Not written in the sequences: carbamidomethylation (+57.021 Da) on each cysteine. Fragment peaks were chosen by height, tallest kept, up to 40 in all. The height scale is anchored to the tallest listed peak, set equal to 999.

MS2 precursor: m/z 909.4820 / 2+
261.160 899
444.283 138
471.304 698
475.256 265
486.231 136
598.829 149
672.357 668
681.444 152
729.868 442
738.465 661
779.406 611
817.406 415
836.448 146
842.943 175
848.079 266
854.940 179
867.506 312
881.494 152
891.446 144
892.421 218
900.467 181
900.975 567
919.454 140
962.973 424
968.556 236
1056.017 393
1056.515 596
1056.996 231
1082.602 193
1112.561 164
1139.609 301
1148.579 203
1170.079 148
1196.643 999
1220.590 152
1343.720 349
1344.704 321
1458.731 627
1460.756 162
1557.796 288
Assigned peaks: y4 (471.304), y6 +PL (681.444), y7 +G (738.465), y8 +E (867.506), y9 +T (968.556), y10 +N (1082.602), y11 +G (1139.609), y12 +G (1196.643), y12++ (598.829), y13 +F (1343.720), y13++ (672.357), y14 +D (1458.731), y14++ (729.868), y15 +V (1557.796), y15++ (779.406), b2 +FL (261.160), b4 +VD (475.256), parent-H2O++ (900.467), parent-NH3++ (900.975)
Likeliest peptide: FLVDFGGNTEGPLPAKR 99%
Calculated mass: 1816.9472 Da
Bond coverage: 11 of 16
Organism: Myxococcus xanthus

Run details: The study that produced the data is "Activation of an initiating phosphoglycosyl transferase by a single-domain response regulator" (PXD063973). Organism: Myxococcus xanthus DK 1622. Recorded for this sample: strain: DK1622 background; material: cells. Digestion enzyme: trypsin. The peptide ions were fragmented by HCD; the mass spectrometer was Orbitrap Exploris 480.